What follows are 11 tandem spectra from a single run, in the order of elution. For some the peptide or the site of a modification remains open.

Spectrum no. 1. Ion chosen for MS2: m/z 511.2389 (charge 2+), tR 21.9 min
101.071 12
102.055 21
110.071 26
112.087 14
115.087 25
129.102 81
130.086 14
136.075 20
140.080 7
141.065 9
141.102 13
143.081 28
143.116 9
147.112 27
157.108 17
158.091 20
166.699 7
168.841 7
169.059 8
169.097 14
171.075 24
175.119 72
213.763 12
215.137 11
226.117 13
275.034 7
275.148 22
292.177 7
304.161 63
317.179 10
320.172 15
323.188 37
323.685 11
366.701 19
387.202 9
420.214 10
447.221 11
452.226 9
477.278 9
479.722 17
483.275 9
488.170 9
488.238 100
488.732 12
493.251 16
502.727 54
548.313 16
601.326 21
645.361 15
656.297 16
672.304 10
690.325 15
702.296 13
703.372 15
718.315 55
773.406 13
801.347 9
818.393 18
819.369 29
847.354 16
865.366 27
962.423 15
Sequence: RYPS[Formyl]GEER
Match probability: 85%
Elemental formula: C42H64N14O16 | Mass error: +0.8 ppm | Cleavages seen: 4 of 7 | Protein's organism: Mus musculus
Identified fragments:
175.119 → y1 +R
304.161 → y2 +E
865.366 → y7
320.172 → b2 +RY
718.315 → b6
847.354 → b7 +E
157.108 → y1-H2O
158.091 → y1-NH3
292.177 → a2
690.325 → a6
819.369 → a7
502.727 → prec-NH3(2+)
102.055 → E immonium
112.087 → R-NH3 immonium
136.075 → Y immonium

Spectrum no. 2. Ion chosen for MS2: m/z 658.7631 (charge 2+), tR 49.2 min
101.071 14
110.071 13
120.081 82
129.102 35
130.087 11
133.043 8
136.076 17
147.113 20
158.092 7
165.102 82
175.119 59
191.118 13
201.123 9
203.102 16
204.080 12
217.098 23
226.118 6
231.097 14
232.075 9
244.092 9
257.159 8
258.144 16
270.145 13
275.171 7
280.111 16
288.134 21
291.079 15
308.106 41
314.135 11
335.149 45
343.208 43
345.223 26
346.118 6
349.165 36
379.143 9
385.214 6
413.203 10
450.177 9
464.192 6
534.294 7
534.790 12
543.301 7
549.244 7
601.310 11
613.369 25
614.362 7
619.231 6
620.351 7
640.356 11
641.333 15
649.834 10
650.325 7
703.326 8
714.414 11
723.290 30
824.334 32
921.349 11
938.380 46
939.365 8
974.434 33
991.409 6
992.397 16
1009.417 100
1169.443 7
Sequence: FC[Carbamidomethyl]ANTC[Propionamide]VDC[Carbamidomethyl]R
Match probability: 90%
Elemental formula: C51H81N17O18S3 | Mass error: +0.7 ppm | Cleavages seen: 9 of 9 | Protein's organism: Mus musculus
Identified fragments:
175.119 → y1 +R
335.149 → y2 +C[Carbamidomethyl]
450.177 → y3 +D
549.244 → y4 +V
723.290 → y5 +C[Propionamide]
824.334 → y6 +T
938.380 → y7 +N
1009.417 → y8 +A
1169.443 → y9 +C[Carbamidomethyl]
308.106 → b2 +FC[Carbamidomethyl]
379.143 → b3 +A
158.092 → y1-NH3
921.349 → y7-NH3
991.409 → y8-H2O
992.397 → y8-NH3
280.111 → a2
204.080 → int. C[Carbamidomethyl]A-CO
232.075 → int. C[Carbamidomethyl]A
346.118 → int. C[Carbamidomethyl]AN
120.081 → F immonium
133.043 → C(cam) immonium

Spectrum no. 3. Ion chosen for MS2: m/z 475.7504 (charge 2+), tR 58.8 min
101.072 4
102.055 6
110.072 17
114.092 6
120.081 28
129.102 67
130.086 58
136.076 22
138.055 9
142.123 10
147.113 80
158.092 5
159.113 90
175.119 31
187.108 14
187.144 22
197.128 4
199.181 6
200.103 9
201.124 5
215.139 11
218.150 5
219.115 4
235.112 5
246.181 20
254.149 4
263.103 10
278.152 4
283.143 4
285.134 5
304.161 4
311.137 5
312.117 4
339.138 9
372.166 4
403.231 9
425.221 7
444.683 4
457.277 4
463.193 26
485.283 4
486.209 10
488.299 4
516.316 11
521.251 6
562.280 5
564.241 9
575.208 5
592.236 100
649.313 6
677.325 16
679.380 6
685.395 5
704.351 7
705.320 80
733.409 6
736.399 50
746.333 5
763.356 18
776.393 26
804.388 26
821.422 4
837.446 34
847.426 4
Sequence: [Formyl]-RYDEIVK
Match probability: 75%
Identified fragments:
147.113 → y1 +K
246.181 → y2 +V
463.193 → b3 +[Formyl]-RYD
592.236 → b4 +E
705.320 → b5 +I
804.388 → b6 +V
129.102 → y1-H2O
130.086 → y1-NH3
575.208 → b4-NH3
564.241 → a4
677.325 → a5
776.393 → a6
102.055 → E immonium
136.076 → Y immonium

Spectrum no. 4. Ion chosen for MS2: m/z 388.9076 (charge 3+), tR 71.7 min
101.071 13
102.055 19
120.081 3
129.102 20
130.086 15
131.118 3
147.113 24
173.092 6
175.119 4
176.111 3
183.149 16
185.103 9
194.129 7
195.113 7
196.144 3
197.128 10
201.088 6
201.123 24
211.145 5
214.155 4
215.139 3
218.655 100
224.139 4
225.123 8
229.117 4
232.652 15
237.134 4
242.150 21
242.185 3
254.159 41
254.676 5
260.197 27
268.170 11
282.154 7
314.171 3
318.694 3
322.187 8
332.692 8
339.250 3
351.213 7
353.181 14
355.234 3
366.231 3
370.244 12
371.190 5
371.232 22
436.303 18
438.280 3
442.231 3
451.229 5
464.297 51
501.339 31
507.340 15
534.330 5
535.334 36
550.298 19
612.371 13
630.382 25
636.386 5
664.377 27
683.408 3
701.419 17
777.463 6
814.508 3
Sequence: PRPLAELQLK
Match probability: 99%
Elemental formula: C53H93N15O14 | Mass error: -1.4 ppm | Cleavages seen: 9 of 9 | Protein's organism: Mus musculus
Identified fragments:
147.113 → y1 +K
260.197 → y2 +L
501.339 → y4 +LQ
630.382 → y5 +E
701.419 → y6 +A
814.508 → y7 +L
534.330 → y9(2+) +RP
254.159 → b2 +PR
351.213 → b3 +P
176.111 → b3(2+)
464.297 → b4 +L
232.652 → b4(2+)
535.334 → b5 +A
268.170 → b5(2+)
664.377 → b6 +E
332.692 → b6(2+)
777.463 → b7 +L
129.102 → y1-H2O
130.086 → y1-NH3
242.185 → y2-H2O
370.244 → y3-H2O
371.232 → y3-NH3
612.371 → y5-H2O
683.408 → y6-H2O
237.134 → b2-NH3
224.139 → b4-NH3(2+)
436.303 → a4
507.340 → a5
636.386 → a6
173.092 → int. AE-CO
183.149 → int. PL-CO
201.088 → int. AE
211.145 → int. PL
214.155 → int. LQ-CO
242.150 → int. LQ
314.171 → int. LAE
353.181 → int. ELQ-H2O
355.234 → int. LQL
371.190 → int. ELQ
438.280 → int. RPLA
442.231 → int. AELQ
101.071 → Q immonium
102.055 → E immonium

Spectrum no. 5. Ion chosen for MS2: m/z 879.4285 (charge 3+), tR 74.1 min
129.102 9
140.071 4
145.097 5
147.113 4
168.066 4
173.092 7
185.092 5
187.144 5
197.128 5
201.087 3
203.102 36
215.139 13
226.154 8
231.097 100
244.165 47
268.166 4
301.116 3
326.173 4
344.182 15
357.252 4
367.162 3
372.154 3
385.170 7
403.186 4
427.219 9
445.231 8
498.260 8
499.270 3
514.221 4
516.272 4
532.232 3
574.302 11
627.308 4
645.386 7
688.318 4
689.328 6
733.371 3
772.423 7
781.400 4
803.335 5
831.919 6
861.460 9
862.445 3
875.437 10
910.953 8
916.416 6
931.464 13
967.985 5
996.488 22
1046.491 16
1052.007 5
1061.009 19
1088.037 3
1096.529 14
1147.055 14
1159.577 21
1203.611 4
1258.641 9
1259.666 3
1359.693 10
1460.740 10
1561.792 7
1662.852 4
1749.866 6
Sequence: TEITAEGNASTTTTVIDNKN[Deamidated]GC[Carbamidomethyl]IPK
Match probability: 98%
Elemental formula: C108H182N30O44S | Mass error: -0.4 ppm | Cleavages seen: 21 of 24 | Protein's organism: Mus musculus
Identified fragments:
147.113 → y1 +K
244.165 → y2 +P
357.252 → y3 +I
574.302 → y5 +GC[Carbamidomethyl]
689.328 → y6 +N[Deamidated]
931.464 → y8 +NK
1046.491 → y9 +D
1159.577 → y10 +I
1258.641 → y11 +V
1359.693 → y12 +T
1460.740 → y13 +T
1561.792 → y14 +T
781.400 → y14(2+)
1662.852 → y15 +T
831.919 → y15(2+)
1749.866 → y16 +S
875.437 → y16(2+)
910.953 → y17(2+) +A
967.985 → y18(2+) +N
996.488 → y19(2+) +G
1061.009 → y20(2+) +E
1096.529 → y21(2+) +A
1147.055 → y22(2+) +T
231.097 → b2 +TE
344.182 → b3 +I
445.231 → b4 +T
516.272 → b5 +A
129.102 → y1-H2O
226.154 → y2-H2O
499.270 → y4-H2O
326.173 → b3-H2O
427.219 → b4-H2O
498.260 → b5-H2O
203.102 → a2
145.097 → int. TA-CO
173.092 → int. TA
187.144 → int. IT-CO
197.128 → int. IT-H2O
201.087 → int. AE
215.139 → int. IT
301.116 → int. EGN
372.154 → int. AEGN

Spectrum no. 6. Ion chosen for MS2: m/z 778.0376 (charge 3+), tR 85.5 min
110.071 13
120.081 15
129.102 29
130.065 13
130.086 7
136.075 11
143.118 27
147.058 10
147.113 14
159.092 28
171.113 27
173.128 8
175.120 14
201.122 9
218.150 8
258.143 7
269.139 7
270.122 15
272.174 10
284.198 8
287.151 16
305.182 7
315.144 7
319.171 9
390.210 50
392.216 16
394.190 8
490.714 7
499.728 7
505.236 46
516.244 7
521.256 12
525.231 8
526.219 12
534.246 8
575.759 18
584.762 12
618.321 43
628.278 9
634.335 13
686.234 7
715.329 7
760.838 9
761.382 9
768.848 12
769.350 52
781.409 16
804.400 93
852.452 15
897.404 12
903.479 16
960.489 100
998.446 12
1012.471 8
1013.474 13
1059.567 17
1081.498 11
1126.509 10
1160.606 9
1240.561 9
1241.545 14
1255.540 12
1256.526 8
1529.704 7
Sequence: VASEQSSHATC[Propionamide]TVGVWIDAGSR
Match probability: 90%
Elemental formula: C97H154N30O35S | Mass error: -0.2 ppm | Cleavages seen: 14 of 21 | Protein's organism: Mus musculus
Identified fragments:
175.120 → y1 +R
319.171 → y3 +GS
390.210 → y4 +A
505.236 → y5 +D
618.321 → y6 +I
804.400 → y7 +W
903.479 → y8 +V
960.489 → y9 +G
1059.567 → y10 +V
1160.606 → y11 +T
1081.498 → y20(2+)
171.113 → b2 +VA
258.143 → b3 +S
897.404 → b9
998.446 → b10 +T
499.728 → b10(2+)
715.329 → b14(2+)
394.190 → y7-NH3(2+)
1255.540 → b12-H2O
1256.526 → b12-NH3
628.278 → b12-H2O(2+)
143.118 → a2
173.128 → int. TV-CO
201.122 → int. TV
110.071 → H immonium
159.092 → W immonium

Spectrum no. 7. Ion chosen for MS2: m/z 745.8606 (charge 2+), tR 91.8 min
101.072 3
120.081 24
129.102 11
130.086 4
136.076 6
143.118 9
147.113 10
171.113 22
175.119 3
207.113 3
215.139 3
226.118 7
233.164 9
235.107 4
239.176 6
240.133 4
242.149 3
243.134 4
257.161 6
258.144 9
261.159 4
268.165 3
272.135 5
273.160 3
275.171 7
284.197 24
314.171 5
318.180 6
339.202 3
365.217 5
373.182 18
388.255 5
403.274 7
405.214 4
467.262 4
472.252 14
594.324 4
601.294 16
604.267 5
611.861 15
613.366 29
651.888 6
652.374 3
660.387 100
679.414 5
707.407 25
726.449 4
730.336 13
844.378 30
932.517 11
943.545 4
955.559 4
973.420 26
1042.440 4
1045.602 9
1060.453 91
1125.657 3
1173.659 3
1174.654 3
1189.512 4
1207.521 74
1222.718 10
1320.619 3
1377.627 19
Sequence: IGIFSENEEVTD[Dehydrated]R
Match probability: 85%
Elemental formula: C64H99N17O24 | Mass error: +1.2 ppm | Cleavages seen: 12 of 12 | Protein's organism: Mus musculus
Identified fragments:
175.119 → y1 +R
272.135 → y2 +D[Dehydrated]
373.182 → y3 +T
472.252 → y4 +V
601.294 → y5 +E
730.336 → y6 +E
844.378 → y7 +N
973.420 → y8 +E
1060.453 → y9 +S
1207.521 → y10 +F
604.267 → y10(2+)
1377.627 → y12 +GI
171.113 → b2 +IG
284.197 → b3 +I
1042.440 → y9-H2O
1189.512 → y10-H2O
143.118 → a2
207.113 → int. FS-CO
233.164 → int. IF-CO
235.107 → int. FS
261.159 → int. IF
318.180 → int. GIF
405.214 → int. GIFS
120.081 → F immonium

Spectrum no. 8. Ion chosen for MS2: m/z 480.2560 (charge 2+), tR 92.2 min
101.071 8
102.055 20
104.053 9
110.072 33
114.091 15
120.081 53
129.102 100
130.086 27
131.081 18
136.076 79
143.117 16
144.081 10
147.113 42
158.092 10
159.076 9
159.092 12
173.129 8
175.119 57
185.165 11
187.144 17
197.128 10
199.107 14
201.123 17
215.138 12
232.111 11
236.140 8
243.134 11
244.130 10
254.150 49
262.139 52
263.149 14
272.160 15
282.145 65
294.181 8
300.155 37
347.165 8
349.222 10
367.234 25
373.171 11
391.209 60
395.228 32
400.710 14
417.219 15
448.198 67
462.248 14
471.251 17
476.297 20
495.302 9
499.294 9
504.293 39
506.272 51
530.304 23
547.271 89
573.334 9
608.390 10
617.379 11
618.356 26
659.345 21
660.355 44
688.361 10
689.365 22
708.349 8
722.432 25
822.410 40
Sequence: [Formyl]-IGTLVGEDK
Match probability: 90%
Elemental formula: C41H70N10O16 | Mass error: +0.3 ppm | Cleavages seen: 5 of 8 | Protein's organism: Mus musculus
Identified fragments:
147.113 → y1 +K
262.139 → y2 +D
547.271 → y5 +VGE
660.355 → y6 +L
199.107 → b2 +[Formyl]-IG
300.155 → b3 +T
129.102 → y1-H2O
130.086 → y1-NH3
244.130 → y2-H2O
373.171 → y3-H2O
400.710 → y8-H2O(2+)
282.145 → b3-H2O
395.228 → b4-H2O
114.091 → a1
272.160 → a3
471.251 → prec-H2O(2+)
102.055 → E immonium

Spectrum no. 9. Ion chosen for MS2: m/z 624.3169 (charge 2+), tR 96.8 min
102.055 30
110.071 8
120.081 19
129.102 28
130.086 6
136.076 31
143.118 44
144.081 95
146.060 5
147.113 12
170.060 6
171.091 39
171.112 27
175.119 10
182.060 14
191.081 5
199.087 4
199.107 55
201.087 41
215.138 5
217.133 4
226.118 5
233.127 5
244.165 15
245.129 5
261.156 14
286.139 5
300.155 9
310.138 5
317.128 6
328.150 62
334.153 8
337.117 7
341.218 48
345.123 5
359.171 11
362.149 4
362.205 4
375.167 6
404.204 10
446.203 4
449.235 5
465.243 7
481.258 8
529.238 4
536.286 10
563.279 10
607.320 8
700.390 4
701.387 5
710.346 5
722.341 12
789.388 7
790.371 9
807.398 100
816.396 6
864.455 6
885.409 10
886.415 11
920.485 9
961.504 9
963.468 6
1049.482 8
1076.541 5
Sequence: [Formyl]-VAEIPFNSTNK
Match probability: 80%
Identified fragments:
147.113 → y1 +K
261.156 → y2 +N
362.205 → y3 +T
449.235 → y4 +S
563.279 → y5 +N
710.346 → y6 +F
807.398 → y7 +P
404.204 → y7(2+)
920.485 → y8 +I
199.107 → b2 +[Formyl]-VA
328.150 → b3 +E
129.102 → y1-H2O
130.086 → y1-NH3
789.388 → y7-H2O
790.371 → y7-NH3
310.138 → b3-H2O
171.112 → a2
300.155 → a3
359.171 → int. PFN
446.203 → int. PFNS
102.055 → E immonium
120.081 → F immonium

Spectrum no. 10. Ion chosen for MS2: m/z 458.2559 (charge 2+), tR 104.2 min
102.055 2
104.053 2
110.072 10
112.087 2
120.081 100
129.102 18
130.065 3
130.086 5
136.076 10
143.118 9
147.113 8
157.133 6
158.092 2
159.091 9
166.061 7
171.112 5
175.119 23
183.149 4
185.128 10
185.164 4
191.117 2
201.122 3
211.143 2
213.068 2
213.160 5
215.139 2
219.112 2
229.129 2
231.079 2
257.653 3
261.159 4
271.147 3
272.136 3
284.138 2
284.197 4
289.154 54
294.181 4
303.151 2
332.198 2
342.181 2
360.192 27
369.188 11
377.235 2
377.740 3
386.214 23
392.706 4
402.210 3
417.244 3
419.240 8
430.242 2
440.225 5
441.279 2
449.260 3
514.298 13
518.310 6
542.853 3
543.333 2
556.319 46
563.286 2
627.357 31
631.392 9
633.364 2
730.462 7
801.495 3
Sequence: [Formyl]-LFAVAPNR
Match probability: 85%
Elemental formula: C42H66N12O11 | Mass error: -0.2 ppm | Cleavages seen: 5 of 7 | Protein's organism: Mus musculus
Identified fragments:
175.119 → y1 +R
386.214 → y3 +PN
229.129 → y4(2+) +A
556.319 → y5 +V
289.154 → b2 +[Formyl]-LF
360.192 → b3 +A
158.092 → y1-NH3
272.136 → y2-NH3
369.188 → y3-NH3
440.225 → y4-NH3
271.147 → b2-H2O
342.181 → b3-H2O
261.159 → a2
332.198 → a3
143.118 → int. AV-CO
171.112 → int. AV
191.117 → int. FA-CO
219.112 → int. FA
112.087 → R-NH3 immonium
120.081 → F immonium

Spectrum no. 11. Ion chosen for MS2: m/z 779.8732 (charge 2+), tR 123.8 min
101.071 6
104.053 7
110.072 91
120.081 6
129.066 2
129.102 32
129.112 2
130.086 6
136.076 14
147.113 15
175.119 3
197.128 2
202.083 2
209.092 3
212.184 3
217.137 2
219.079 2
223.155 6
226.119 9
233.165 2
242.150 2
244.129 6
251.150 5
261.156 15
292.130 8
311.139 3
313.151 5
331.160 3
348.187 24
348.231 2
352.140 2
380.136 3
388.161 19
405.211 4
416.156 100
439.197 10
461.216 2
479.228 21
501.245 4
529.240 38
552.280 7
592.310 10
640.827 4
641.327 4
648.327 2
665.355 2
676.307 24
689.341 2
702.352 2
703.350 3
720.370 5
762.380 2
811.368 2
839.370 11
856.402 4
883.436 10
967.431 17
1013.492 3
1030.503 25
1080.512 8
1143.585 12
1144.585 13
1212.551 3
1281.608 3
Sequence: [Formyl]-SYHIFYQIMSNK
Match probability: 85%
Elemental formula: C72H103N17O20S | Mass error: +2.1 ppm | Cleavages seen: 10 of 11
Identified fragments:
147.113 → y1 +K
261.156 → y2 +N
348.187 → y3 +S
479.228 → y4 +M
592.310 → y5 +I
720.370 → y6 +Q
883.436 → y7 +Y
1030.503 → y8 +F
1143.585 → y9 +I
640.827 → y10(2+) +H
416.156 → b3 +[Formyl]-SYH
529.240 → b4 +I
676.307 → b5 +F
839.370 → b6 +Y
967.431 → b7 +Q
1080.512 → b8 +I
129.102 → y1-H2O
130.086 → y1-NH3
244.129 → y2-NH3
331.160 → y3-NH3
461.216 → y4-H2O
703.350 → y6-NH3
388.161 → a3
501.245 → a4
202.083 → int. SN
219.079 → int. MS
223.155 → int. HI-CO
242.150 → int. QI
251.150 → int. HI
292.130 → int. YQ
311.139 → int. FY
405.211 → int. YQI
439.197 → int. FYQ
552.280 → int. IFYQ
101.071 → Q immonium
104.053 → M immonium
110.072 → H immonium
120.081 → F immonium
136.076 → Y immonium
641.327 → y10(2+) iso1
1144.585 → y9 iso1

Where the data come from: The biological material was derived from Mus musculus. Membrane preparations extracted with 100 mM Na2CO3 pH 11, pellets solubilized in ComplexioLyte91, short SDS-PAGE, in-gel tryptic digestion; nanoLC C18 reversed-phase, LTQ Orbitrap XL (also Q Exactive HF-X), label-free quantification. Sample details: genotype: wild type; material: skeletal muscle; extract: integral membrane fraction (carbonate-extracted); time: adult. Proteolysis was carried out with trypsin.